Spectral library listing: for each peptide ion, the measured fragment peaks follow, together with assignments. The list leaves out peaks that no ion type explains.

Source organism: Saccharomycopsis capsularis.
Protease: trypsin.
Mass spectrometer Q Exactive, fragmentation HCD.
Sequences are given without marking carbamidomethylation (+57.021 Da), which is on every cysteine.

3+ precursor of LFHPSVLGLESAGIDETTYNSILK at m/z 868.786
```
102.055, 43.29 <Imm-E>
110.071, 100.00 <Imm-H>
120.081, 73.58 <Imm-F>
129.102, 52.49 <y1-H2O>
130.086, 30.05 <y1-NH3>
136.075, 54.20 <Imm-Y>
143.118, 76.86 <internal LG-CO>
147.112, 56.54 <y1>
171.113, 50.00 <internal LG>
173.129, 22.74 <internal SI-CO>
199.180, 43.09 <internal IL-CO>
201.123, 31.59 <internal SI>
216.098, 28.71 <internal SAG>
227.176, 21.81 <internal IL>
233.165, 39.33 <a2>
245.075, 30.93 <internal DE>
260.197, 43.31 <y2>
261.159, 19.68 <b2>
284.160, 19.46 <internal PSV>
286.139, 20.95 <internal GID>
398.218, 66.06 <b3>
460.310, 24.33 <y4>
574.352, 28.49 <y5>
681.368, 20.98 <b6>
737.421, 54.79 <y6>
794.451, 34.47 <b7>
838.475, 36.13 <y7>
851.476, 60.45 <b8>
939.515, 44.48 <y8>
964.555, 39.53 <b9>
1068.559, 31.59 <y9>
1093.591, 24.23 <b10>
1183.576, 70.51 <y10>
1308.670, 22.50 <b13>
```
P(correct): 0.99

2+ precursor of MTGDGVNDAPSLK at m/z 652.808
```
104.053, 59.00 <Imm-M>
129.102, 37.24 <y1-H2O>
130.086, 13.23 <y1-NH3>
147.112, 24.49 <y1>
157.097, 10.52 <internal GV>
159.076, 11.91 <internal TG>
185.091, 11.34 <internal PS>
201.122, 10.56 <internal SL>
205.099, 74.55 <a2>
215.084, 11.71 <b2-H2O>
230.075, 14.52 <internal ND>
233.094, 37.39 <b2>
260.196, 12.48 <y2>
272.105, 11.97 <b3-H2O>
274.103, 15.81 <internal TGD>
347.228, 12.64 <y3>
426.268, 8.59 <y4-H2O>
444.279, 100.00 <y4>
515.315, 42.00 <y5>
630.341, 14.56 <y6>
744.384, 63.30 <y7>
900.472, 23.99 <y9>
1072.515, 38.78 <y11>
```
P(correct): 0.99